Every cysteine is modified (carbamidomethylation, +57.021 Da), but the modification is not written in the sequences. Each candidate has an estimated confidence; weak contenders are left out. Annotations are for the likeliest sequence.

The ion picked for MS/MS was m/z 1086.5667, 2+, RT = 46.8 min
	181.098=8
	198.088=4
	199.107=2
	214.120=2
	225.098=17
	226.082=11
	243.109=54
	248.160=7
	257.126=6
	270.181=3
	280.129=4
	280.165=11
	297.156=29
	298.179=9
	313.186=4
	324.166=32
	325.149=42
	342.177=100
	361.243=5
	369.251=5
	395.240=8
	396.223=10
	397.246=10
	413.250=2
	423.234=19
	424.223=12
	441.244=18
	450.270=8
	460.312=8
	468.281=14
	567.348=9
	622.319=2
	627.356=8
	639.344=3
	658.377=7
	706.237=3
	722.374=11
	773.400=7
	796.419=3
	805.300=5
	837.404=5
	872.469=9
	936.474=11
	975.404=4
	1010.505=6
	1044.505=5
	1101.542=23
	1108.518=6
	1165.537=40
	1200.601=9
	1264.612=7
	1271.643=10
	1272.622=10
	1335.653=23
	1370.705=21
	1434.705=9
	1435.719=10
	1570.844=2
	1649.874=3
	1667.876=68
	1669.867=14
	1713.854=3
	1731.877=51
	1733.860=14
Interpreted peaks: 342.18: b3, 1667.88: y17-CH4SO, 243.11: b2, 1731.88: y17, 325.15: b3-NH3, 1165.54: y11, 324.17: b3-H2O, 1101.54: y11-CH4SO, 1335.65: y13, 1370.71: y14-CH4SO, 423.23: b4-H2O, 441.24: b4, 225.10: b2-H2O, 468.28: int(PTVVA), 424.22: b4-NH3, 722.37: y6, 226.08: b2-NH3, 936.47: y8, 397.25: int(VVPT), 1435.72: y14 13C, 1271.64: y13-CH4SO, 1200.60: y12-CH4SO, 567.35: int(PTVVAV), 1434.71: y14, 872.47: y8-CH4SO, 181.10: int(PT-H2O), 460.31: y4, 1264.61: y12, 658.38: y6-CH4SO, 773.40: y7-CH4SO, 248.16: y2, 1108.52: y10, 837.40: y7, 369.25: int(VVAV), 361.24: y3, 313.19: int(NVV), 1713.85: y17-H2O, 639.34: b6, 270.18: int(VVA), 199.11: int(PT), 413.25: a4, 622.32: b6-NH3, 214.12: int(NV)
Best candidate: QNVVPTVVAVGGDVDM[+15.9949]DVLTK, 99%
PTMs: oxidation on M16 | Bonds covered: 15 of 20 | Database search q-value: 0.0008 | Protein match: Collagen alpha-2(VI) chain (Col6a2, Q02788) | Protein positions: 982-1002 | Species: Mus musculus | Residues whose order the peaks leave open: Q1-N2, P5-T6, G12-D13, M16-D17, T20-K21

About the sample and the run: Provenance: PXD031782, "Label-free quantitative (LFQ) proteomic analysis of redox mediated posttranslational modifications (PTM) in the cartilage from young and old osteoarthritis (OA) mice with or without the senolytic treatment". Material from Mus musculus was analysed. Digested with trypsin. Spectrometer: Q Exactive HF.